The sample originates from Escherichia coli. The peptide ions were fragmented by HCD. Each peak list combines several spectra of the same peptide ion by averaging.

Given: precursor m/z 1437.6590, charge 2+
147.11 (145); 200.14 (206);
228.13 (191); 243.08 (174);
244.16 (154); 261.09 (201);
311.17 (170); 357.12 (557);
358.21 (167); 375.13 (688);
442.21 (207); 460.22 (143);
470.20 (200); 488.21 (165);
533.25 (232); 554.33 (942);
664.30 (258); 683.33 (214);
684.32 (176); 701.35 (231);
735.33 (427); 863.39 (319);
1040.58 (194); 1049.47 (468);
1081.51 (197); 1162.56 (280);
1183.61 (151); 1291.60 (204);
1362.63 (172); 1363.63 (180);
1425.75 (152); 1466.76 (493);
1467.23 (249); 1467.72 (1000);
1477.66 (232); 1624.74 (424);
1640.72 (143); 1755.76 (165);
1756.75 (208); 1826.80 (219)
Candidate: M[+15.9949]LKREM[+15.9949]NIADYDAELWQAMEQEK - firm
Modifications: oxidation on M1 and oxidation on M6 | Elemental formula: C122H192N32O42S3 | Monoisotopic mass: 2873.3034 Da | Explained intensity: 32% | Backbone bonds with an ion: 13 of 22 | Protein: Serine hydroxymethyltransferase (glyA, P0A825) | Residues: 1-23 | Residues whose order the peaks leave open: M1-I8, E20-E22
Peak assignments:
147.11  y1
533.25  y4
664.30  y5
735.33  y6
863.39  y7
1049.47  y8
1162.56  y9
1291.60  y10
1362.63  y11
1363.63  y11 isotope
1477.66  y12
1640.72  y13
1755.76  y14
1756.75  y14 isotope
1826.80  y15